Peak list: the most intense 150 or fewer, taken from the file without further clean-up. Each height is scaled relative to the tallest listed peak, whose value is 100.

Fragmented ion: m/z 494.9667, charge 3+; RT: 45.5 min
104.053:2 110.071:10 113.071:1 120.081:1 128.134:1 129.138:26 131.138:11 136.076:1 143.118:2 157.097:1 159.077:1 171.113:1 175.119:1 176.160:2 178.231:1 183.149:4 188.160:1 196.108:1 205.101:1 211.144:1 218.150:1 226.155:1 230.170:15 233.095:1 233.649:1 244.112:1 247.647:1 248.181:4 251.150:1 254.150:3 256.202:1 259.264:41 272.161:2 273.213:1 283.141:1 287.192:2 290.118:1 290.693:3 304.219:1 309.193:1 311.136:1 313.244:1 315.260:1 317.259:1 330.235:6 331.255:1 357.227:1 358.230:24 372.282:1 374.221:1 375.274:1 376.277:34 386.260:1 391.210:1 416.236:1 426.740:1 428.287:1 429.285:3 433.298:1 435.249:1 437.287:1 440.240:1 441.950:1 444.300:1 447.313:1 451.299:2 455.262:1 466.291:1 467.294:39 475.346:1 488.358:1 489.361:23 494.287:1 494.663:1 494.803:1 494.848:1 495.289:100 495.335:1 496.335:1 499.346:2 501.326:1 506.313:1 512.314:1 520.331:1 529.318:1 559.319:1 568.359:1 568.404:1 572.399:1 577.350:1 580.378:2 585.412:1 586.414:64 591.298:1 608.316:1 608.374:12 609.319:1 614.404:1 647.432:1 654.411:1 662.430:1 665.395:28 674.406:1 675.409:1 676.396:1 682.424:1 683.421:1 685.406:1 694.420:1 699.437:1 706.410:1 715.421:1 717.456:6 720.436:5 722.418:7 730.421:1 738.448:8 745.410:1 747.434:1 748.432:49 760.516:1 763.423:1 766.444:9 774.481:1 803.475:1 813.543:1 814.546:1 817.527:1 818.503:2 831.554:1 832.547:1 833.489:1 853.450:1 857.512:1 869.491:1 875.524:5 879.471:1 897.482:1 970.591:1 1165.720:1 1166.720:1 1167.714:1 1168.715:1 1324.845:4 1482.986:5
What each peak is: 104.053 imm(M) | 110.071 imm(H) | 128.134 tag reporter | 129.138 tag reporter | 131.138 tag reporter | 143.118 int IG-CO | 159.077 int GT | 171.113 int IG | 183.149 int PL-CO | 205.101 int TM-CO | 211.144 int PL | 230.170 tag ion | 233.095 int TM | 251.150 int HI | 254.150 int IGT-H2O | 272.161 int IGT | 287.192 b1 | 290.118 int GTM | 330.235 a2 | 358.230 b2 | 376.277 y1 | 440.240 b7-H2O++ | 467.294 a3 | 489.361 y2 | 568.404 y3-H2O | 580.378 a4 | 586.414 y3 | 608.374 b4 | 665.395 b5 | 717.456 y4 | 738.448 a6 | 748.432 b6-H2O | 766.444 b6 | 818.503 y5 | 857.512 y6-H2O | 869.491 a7 | 875.524 y6 | 879.471 b7-H2O | 897.482 b7 | 970.591 y7-H2O
Best match: (+229.16)-GAHIGTMPLK(+229.16) (confident)
PTMs: a TMT 6/10/11-plex tag on the N-terminus and a TMT 6/10/11-plex tag on K10; Elemental formula: C61[13C]8H117N15[15N]2O16S; Precursor error: -0.8 ppm; Bonds covered: 8 of 9; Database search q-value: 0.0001; Source protein: Transaldolase (tal, P19669); Protein positions: 179-188; Taxon: Bacillus subtilis

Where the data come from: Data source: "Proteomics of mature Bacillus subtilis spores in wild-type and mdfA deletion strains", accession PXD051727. The biological source of the sample is Bacillus subtilis PY79. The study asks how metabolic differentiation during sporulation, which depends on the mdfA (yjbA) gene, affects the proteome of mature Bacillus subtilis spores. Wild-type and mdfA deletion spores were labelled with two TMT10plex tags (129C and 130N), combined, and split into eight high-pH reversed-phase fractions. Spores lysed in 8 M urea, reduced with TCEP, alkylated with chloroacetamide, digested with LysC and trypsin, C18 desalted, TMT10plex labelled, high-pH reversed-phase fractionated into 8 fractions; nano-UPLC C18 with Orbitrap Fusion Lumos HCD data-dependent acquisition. Conditions of this sample: strain: PY79; material: mature spores; extract: high pH reversed-phase peptide fraction; fraction: 6. Enzyme: trypsin.